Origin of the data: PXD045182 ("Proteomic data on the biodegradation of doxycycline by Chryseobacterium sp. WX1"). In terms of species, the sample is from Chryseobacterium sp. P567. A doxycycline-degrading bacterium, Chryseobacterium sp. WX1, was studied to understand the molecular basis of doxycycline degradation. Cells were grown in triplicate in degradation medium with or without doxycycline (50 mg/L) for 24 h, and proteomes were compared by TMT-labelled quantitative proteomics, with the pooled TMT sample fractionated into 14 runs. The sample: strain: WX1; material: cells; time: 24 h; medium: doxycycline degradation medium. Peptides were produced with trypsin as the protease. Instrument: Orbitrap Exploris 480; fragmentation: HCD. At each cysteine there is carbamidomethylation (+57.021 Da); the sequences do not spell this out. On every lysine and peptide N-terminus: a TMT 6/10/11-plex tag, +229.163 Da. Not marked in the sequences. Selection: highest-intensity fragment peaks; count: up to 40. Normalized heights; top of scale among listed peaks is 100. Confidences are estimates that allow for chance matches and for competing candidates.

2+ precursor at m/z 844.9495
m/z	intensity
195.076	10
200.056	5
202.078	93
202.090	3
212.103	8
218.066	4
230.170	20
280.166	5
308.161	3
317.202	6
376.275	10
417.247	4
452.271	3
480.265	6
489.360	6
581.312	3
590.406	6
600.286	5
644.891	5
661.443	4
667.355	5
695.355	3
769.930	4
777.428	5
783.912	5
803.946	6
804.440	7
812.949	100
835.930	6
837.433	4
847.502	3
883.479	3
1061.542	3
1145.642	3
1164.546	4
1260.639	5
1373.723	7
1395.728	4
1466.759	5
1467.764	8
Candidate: SYTNM(+15.99)GEATLK
How sure: 90%
Formula: C67[13C]8H123N15[15N]2O24S
Monoisotopic mass: 1687.8857 Da
Precursor error: -0.7 ppm
Bonds covered: 9 of 10
Neutral mass: 1687.884 Da
Order taken from the database: G6-E7
Labelled peaks:
ion	m/z
whole tag	230.17
b1	317.20
y1	376.28
a2	452.27
b2	480.27
y2	489.36
b3	581.31
y3	590.41
y4	661.44
b4	695.36
parent-CH4SO++	812.95
y6	847.50
y9-CH4SO	1145.64